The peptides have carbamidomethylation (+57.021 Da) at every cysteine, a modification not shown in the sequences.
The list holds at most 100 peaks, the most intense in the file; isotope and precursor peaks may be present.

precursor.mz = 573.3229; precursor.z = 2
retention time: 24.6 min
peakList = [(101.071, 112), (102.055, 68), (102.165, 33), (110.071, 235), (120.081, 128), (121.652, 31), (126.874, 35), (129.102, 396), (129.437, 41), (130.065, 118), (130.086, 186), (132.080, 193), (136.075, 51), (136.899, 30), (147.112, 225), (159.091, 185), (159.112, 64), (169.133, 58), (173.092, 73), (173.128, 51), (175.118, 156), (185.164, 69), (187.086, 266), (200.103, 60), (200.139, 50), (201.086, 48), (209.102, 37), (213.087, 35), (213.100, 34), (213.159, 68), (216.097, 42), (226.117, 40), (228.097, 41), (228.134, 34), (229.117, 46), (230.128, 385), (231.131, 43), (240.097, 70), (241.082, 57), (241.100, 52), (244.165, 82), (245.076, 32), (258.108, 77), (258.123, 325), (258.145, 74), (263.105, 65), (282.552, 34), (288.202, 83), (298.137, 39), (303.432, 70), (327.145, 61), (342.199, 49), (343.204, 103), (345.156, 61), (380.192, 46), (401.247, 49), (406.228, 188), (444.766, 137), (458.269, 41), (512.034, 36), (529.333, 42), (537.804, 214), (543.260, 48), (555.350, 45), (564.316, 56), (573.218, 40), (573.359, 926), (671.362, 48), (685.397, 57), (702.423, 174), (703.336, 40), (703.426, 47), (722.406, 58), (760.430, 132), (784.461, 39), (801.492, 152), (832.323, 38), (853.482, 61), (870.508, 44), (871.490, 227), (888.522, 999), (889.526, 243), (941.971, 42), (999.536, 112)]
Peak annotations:
147.112	y1
702.423	y6
801.492	y7
401.247	y7 2+
888.522	y8
444.766	y8 2+
537.804	y9 2+
258.123	b2
345.156	b3
671.362	b6
999.536	b9
129.102	y1-H2O
130.086	y1-NH3
258.145	y2-NH3
685.397	y6-NH3
343.204	y6-NH3 2+
784.461	y7-NH3
870.508	y8-H2O
327.145	b3-H2O
230.128	a2
564.316	precursor-H2O 2+
216.097	internal-SQ
101.071	Imm-Q
159.091	Imm-W
231.131	a2 13C
703.426	y6 13C
889.526	y8 13C
Assignment: AWSVARLSQK
Reliability: 99%
Mods: none; Elemental formula: C51H84N16O14; Cleavages seen: 6 of 9; Source protein: Albumin (ALB, P02769); Residues: 236-245; Organism: Bos taurus

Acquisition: Species in the dataset: Homo sapiens and Mycobacterium tuberculosis H37Rv. Recorded for this sample: material: exhaled breath condensate; extract: total protein, trypsin digest. The proteins were cleaved with trypsin. What were the spectra measured on? Q Exactive HF-X.